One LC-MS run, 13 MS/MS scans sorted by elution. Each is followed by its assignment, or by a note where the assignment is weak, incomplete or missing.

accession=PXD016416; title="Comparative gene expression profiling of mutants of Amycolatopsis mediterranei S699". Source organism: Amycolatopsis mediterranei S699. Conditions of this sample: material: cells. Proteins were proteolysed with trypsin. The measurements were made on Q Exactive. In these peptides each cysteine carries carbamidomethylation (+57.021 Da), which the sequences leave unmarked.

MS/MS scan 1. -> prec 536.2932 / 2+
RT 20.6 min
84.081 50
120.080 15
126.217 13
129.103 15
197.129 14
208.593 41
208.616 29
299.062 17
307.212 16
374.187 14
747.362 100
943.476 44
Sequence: KPVPESATSR - uncertain
Peak labels:
y7+ 747.362
imm K-NH3 84.081
y9+ 943.476
b3-H2O+ 307.212
int PV 197.129
y7++ 374.187

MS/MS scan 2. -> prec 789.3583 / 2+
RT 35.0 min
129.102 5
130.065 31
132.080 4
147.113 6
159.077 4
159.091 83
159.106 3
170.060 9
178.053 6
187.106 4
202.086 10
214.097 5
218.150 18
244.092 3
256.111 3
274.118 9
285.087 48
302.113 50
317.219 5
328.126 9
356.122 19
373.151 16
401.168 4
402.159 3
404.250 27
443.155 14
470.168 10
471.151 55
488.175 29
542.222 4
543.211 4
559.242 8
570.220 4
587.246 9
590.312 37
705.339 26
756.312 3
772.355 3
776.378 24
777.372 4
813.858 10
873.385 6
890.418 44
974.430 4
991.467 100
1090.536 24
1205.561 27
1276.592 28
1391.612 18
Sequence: WDADVTNADGESVAK - secure
Modifications: none
Taxon: Amycolatopsis mediterranei
Peak labels:
y10+ 991.467
imm W 159.091
b2+ 302.113
y9+ 890.418
y6+ 590.312
b4+ 488.175
y13+ 1276.592
y12+ 1205.561
y4+ 404.250
y7+ 705.339
y11+ 1090.536
y8+ 776.378
y14+ 1391.612
y2+ 218.150
b3+ 373.151
b4-H2O+ 470.168
b5+ 587.246
a2+ 274.118
y1+ 147.113
y1-H2O+ 129.102
y3+ 317.219
int SV 187.106
y10-NH3+ 974.430
int DADV 401.168
int TNAD 402.159
int ADG 244.092

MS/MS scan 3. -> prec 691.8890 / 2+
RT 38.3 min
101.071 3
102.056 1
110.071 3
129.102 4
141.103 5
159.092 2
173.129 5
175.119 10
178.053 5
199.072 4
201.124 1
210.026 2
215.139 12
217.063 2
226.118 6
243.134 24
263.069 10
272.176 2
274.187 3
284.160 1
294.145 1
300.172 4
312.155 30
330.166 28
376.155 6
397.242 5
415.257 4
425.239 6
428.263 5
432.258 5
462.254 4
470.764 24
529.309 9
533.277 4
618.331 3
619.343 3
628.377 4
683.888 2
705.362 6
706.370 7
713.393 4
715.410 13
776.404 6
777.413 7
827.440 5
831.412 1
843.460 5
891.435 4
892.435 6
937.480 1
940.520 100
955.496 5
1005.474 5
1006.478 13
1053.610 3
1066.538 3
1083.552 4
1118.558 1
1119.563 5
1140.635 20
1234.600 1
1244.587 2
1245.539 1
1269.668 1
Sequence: IESLPQSVTGPVR - secure
Modifications: none
Taxon: Amycolatopsis mediterranei
Peak labels:
y9+ 940.520
b3-H2O+ 312.155
b3+ 330.166
y9++ 470.764
b2+ 243.134
y11+ 1140.635
y7+ 715.410
a2+ 215.139
y1+ 175.119
y5+ 529.309
int PQ 226.118
b4-H2O+ 425.239
y8+ 843.460
y4+ 428.263
int SL-CO 173.129
y9-NH3++ 462.254
y6+ 628.377
y10+ 1053.610
imm Q 101.071
y2+ 274.187
int SL 201.124
imm E 102.056
y12+ 1269.668
Likely interfering peptide: M(ox)DLNDASWSAVR [z=2] - b2+ 263.069, b3+ 376.155, y4+ 432.258, y5+ 618.331, y7+ 776.404, y8+ 891.435, y9+ 1005.474, y10+ 1118.558

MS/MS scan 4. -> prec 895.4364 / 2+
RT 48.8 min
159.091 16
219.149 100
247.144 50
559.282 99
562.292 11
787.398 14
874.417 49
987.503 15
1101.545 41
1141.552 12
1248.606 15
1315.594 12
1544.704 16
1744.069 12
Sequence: FVLDSSTEFTTTWQK - probable
Modifications: none
Taxon: Amycolatopsis mediterranei
Peak labels:
a2+ 219.149
b2+ 247.144
imm W 159.091
y11+ 1315.594
y9+ 1141.552
b5+ 562.292

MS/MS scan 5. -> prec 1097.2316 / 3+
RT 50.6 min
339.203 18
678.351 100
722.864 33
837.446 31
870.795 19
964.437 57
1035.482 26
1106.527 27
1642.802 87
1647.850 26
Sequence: ATELLTHAPGVELSEVPTPLQAAGNDPSYVGR - uncertain
Peak labels:
y6+ 678.351
y16+ 1642.802
y9+ 964.437
y14++ 722.864
b8+ 837.446
y11+ 1106.527
b16+ 1647.850
y10+ 1035.482
int PLQ 339.203

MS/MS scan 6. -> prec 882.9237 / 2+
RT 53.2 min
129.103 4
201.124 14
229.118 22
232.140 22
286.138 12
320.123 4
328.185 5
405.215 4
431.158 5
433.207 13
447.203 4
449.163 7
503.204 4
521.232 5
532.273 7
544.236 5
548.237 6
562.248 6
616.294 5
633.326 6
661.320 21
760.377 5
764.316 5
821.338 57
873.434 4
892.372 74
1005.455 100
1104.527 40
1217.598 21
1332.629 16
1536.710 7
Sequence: VEGFDLVIAGNESSDGR - secure
Modifications: none
Taxon: Amycolatopsis mediterranei
Peak labels:
y10+ 1005.455
y9+ 892.372
y8+ 821.338
y11+ 1104.527
y2+ 232.140
b2+ 229.118
b6+ 661.320
y12+ 1217.598
y13+ 1332.629
a2+ 201.124
b4+ 433.207
b3+ 286.138
int EGFD 449.163
y15+ 1536.710
b5+ 548.237
a6+ 633.326
int DLV 328.185
y7+ 764.316
y5+ 521.232
b7+ 760.377
int GFD 320.123

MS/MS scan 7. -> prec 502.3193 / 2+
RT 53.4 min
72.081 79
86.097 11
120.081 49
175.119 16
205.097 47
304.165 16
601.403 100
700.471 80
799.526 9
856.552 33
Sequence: FGVVSLLLR - secure
Modifications: none
Taxon: Amycolatopsis mediterranei
Peak labels:
y5+ 601.403
y6+ 700.471
imm V 72.081
imm F 120.081
b2+ 205.097
y8+ 856.552
y1+ 175.119
b3+ 304.165
imm L/I 86.097
y7+ 799.526

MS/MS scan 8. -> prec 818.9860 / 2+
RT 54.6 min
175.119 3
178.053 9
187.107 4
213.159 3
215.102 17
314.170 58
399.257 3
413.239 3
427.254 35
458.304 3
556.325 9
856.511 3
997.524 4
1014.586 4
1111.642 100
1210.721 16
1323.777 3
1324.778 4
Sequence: DVVIVPGTGLVELAVR - secure
Modifications: none
Taxon: Amycolatopsis mediterranei
Peak labels:
y11+ 1111.642
b3+ 314.170
b4+ 427.254
b2+ 215.102
y12+ 1210.721
y11++ 556.325
a2+ 187.107
y13+ iso1 1324.778
y10+ 1014.586
y4+ 458.304
y13+ 1323.777
a4+ 399.257
y1+ 175.119
int VI 213.159
y8+ 856.511
int VELA 413.239

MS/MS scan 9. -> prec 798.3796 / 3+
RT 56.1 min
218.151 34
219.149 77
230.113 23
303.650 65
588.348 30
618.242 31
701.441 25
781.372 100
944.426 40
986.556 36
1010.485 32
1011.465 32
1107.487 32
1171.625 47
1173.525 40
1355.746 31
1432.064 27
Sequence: FVDPVDDGVYLYTQFETADAK - probable
Modifications: none
Taxon: Amycolatopsis mediterranei
Peak labels:
y7+ 781.372
a2+ 219.149
b9+ 944.426
y10+ 1173.525
y2+ 218.151
b10+ 1107.487
y9+ 1010.485
int TQ 230.113

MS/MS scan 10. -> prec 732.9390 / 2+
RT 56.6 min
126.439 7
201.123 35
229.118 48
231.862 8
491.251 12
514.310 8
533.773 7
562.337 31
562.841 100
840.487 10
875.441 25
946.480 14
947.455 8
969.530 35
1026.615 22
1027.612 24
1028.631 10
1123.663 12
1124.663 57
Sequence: DLLPPDAILVSLAK - uncertain
Peak labels:
b2+ 229.118
a2+ 201.123
y11++ 562.337
y10+ iso1 1027.612
y10+ 1026.615
y11+ 1123.663

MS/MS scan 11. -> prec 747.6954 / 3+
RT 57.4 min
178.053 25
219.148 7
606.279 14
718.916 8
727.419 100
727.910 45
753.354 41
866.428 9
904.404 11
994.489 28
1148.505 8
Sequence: VFLDADQDPFVQLFSESAGR - probable
Modifications: none
Taxon: Amycolatopsis mediterranei
Peak labels:
y7+ 753.354
y9+ 994.489
y6+ 606.279
b8+ 904.404
y8+ 866.428
b10+ 1148.505
a2+ 219.148

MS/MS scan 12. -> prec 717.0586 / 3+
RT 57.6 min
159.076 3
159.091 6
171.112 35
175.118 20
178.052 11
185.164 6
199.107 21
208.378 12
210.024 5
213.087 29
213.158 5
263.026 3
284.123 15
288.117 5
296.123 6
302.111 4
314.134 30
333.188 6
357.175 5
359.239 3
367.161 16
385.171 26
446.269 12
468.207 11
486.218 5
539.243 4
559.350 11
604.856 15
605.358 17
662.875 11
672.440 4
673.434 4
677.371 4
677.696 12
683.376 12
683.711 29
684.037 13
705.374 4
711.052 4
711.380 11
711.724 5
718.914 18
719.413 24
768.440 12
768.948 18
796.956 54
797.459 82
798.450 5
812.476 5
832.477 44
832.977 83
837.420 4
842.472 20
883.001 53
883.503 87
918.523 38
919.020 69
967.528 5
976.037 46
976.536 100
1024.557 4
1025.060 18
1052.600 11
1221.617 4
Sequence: TPDATAGVLDRPIPGISEAIR - secure
Modifications: none
Taxon: Amycolatopsis mediterranei
Peak labels:
y19++ iso1 976.536
y17++ iso1 883.503
y16++ iso1 832.977
y15++ iso1 797.459
y18++ iso1 919.020
y15++ 796.956
y17++ 883.001
y19++ 976.037
y16++ 832.477
y18++ 918.523
a2+ 171.112
b3+ 314.134
y20+++ iso1 683.711
int PD 213.087
b4+ 385.171
y13++ iso1 719.413
b2+ 199.107
y1+ 175.118
y8+ 842.472
y14++ iso1 768.948
y13++ 718.914
y11++ iso1 605.358
b4-H2O+ 367.161
y11++ 604.856
int PDA 284.123
y20+++ 683.376
y14++ 768.440
b5-H2O+ 468.207
y10+ 1052.600
p-NH3+++ 711.380
b3-H2O+ 296.123
int VL-CO 185.164
int DAT 288.117
a4+ 357.175
int VL 213.158
b5+ 486.218
p-H2O+++ 711.052
b6-H2O+ 539.243
y20++ 1024.557
y3+ 359.239

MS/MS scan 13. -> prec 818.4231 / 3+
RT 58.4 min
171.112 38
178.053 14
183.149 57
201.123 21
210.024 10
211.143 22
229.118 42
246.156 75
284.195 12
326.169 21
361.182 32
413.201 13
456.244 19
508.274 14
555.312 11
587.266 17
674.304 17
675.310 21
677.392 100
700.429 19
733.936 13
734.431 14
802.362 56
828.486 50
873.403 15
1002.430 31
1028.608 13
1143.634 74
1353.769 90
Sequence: DLLNVGAVDLVAATVEAGASPDEAR - probable
Modifications: none
Taxon: Amycolatopsis mediterranei
Peak labels:
y2+ 246.156
y8+ 802.362
b2+ 229.118
a2+ 201.123
b4+ 456.244
y6+ 674.304
y9+ 873.403
b5+ 555.312
Likely interfering peptide: GILPIDSLQLLIDAR [z=2] - b2+ 171.112, b3+ 284.195, y3+ 361.182, y6+ 700.429, y7+ 828.486, y9+ 1028.608, y10+ 1143.634, y12+ 1353.769